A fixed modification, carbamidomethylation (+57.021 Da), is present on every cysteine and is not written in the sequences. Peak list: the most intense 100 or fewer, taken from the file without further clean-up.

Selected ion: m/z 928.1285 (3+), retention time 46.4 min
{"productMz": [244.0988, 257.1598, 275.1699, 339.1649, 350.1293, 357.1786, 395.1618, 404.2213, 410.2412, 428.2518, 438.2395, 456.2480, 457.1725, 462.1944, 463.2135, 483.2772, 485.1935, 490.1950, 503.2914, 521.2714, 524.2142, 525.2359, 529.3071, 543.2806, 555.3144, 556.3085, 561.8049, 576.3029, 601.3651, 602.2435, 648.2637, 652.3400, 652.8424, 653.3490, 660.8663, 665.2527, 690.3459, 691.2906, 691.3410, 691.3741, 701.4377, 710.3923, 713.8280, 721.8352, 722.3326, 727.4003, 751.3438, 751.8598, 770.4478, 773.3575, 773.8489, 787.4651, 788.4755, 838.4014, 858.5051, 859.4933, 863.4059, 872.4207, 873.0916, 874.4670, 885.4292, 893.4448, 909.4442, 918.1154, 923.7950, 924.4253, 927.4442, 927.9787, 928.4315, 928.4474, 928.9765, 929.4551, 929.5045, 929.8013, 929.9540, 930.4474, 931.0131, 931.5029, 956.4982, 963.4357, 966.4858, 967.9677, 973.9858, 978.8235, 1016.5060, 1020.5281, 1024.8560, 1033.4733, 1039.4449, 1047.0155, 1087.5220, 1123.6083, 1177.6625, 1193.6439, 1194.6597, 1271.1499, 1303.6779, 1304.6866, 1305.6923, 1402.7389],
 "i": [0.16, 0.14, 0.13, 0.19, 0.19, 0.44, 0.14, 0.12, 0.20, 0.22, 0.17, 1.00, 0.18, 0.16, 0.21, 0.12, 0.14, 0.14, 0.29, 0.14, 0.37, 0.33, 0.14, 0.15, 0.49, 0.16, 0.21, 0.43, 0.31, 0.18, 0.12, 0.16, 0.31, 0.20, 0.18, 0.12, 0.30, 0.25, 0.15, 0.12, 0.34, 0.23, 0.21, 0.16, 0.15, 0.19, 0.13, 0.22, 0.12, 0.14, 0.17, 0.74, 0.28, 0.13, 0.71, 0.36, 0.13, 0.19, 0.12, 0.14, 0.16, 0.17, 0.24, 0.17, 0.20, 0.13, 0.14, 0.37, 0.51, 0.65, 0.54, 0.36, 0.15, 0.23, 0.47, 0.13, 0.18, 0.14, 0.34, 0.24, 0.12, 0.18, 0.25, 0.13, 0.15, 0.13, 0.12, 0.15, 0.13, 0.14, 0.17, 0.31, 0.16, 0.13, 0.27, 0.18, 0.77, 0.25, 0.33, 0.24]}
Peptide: FSDLLNFASGFNEFAYTASVNVLQK
Confidence: 90%
Modifications: none; Mass error: -0.5 ppm; Matched intensity: 18%; Cleavages seen: 10 of 24; Stretches of unproven order: F1-D3, F7-F14, Y16-T17, S19-V20, N21-L23, Q24-K25
Labelled peaks: y2 275.1699; y5 601.3651; y7 787.4651; y8 858.5051; y10 2+ 561.8049; y11 1193.6439; y19 2+ 1047.0155; b3 350.1293; b4 463.2135; b5 576.3029; b6 690.3459; y2-H2O 257.1598; y7-NH3 770.4478; y16-H2O 2+ 885.4292; y7 iso1 788.4755

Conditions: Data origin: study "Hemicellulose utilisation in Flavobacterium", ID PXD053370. This sample is of Flavobacterium sp. F52 origin. Sample details: strain: DSM2064 (UW101); material: whole cells; medium: minimal A medium with glucose. Protein digestion was performed with trypsin. MS instrument: Orbitrap Fusion.